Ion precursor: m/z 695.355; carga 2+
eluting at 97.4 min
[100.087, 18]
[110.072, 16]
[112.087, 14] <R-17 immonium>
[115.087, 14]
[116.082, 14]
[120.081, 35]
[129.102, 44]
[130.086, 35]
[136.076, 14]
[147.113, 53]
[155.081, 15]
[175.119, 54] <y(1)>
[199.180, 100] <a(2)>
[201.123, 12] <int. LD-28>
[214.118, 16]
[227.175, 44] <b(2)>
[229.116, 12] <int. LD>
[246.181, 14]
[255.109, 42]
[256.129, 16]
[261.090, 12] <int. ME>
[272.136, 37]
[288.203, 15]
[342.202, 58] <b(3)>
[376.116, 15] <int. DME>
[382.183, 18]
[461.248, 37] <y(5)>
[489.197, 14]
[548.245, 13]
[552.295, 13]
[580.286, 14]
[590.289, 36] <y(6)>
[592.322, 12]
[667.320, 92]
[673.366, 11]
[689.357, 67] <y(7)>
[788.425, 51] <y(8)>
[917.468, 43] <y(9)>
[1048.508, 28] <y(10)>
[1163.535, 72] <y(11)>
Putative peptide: ILDMEVVEGSAAR (confidence 99%)
Formula: C58H100N16O21S
Theoretical neutral mass: 1388.6970 Da
Share of listed intensity explained: 53%
Cleavages seen: 8 of 12
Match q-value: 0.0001
Protein's organism: Taeniopygia guttata
Observed mass: 1388.695 Da

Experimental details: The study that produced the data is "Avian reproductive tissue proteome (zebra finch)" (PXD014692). The sample originates from Taeniopygia guttata. Sample conditions: run type: fraction series; extract: RIPA buffer protein extract, SDS-PAGE in-gel tryptic digest. The peptides result from digestion with trypsin. Fragmentation: HCD; instrument: Q Exactive.